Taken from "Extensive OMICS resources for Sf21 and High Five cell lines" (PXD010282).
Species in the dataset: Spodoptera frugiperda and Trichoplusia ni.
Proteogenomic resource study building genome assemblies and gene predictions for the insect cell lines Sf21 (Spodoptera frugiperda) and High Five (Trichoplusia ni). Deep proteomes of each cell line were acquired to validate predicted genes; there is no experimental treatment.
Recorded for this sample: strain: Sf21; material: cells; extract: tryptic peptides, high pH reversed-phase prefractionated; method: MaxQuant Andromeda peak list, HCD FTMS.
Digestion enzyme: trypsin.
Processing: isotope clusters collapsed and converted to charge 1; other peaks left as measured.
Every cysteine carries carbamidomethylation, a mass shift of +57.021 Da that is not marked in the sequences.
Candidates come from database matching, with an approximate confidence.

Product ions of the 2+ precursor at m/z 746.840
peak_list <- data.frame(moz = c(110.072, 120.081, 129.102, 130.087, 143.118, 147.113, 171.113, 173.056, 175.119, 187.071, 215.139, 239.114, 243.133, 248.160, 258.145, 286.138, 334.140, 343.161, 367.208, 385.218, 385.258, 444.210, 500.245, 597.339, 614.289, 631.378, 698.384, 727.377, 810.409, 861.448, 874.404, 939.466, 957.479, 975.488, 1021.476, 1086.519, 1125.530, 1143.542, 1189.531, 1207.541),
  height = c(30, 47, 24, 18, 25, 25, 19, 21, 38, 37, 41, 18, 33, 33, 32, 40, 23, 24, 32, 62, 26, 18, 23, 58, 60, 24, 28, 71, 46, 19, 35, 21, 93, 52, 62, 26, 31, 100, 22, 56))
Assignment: DGIGEFM(ox)INDHTK
Probability: 99%
Alternative assignments: -
Mods: oxidation on M7; Formula: C63H97N17O23S; Monoisotopic mass: 1491.6664 Da; Backbone bonds with an ion: 11 of 12; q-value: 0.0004; Source protein: SFRICE_011237 (SFRICE_011237, A0A2H1WT96); Position in protein: 571-583; Taxon: Spodoptera frugiperda
Matched peaks: 110.072 immonium H, 120.081 immonium F, 129.102 y1-H2O, 130.087 y1-NH3, 143.118 int(GI-CO), 147.113 y1, 171.113 int(GI), 173.056 b2, 187.071 int(GE), 239.114 int(HT), 248.160 y2, 258.145 a3, 286.138 b3, 334.140 int(GEF), 343.161 b4, 367.208 y3-H2O, 385.218 y3, 500.245 y4, 614.289 y5, 727.377 y6, 810.409 y7-CH4SO, 874.404 y7, 957.479 y8-CH4SO, 1021.476 y8, 1086.519 y9-CH4SO, 1143.542 y10-CH4SO, 1189.531 y10-H2O, 1207.541 y10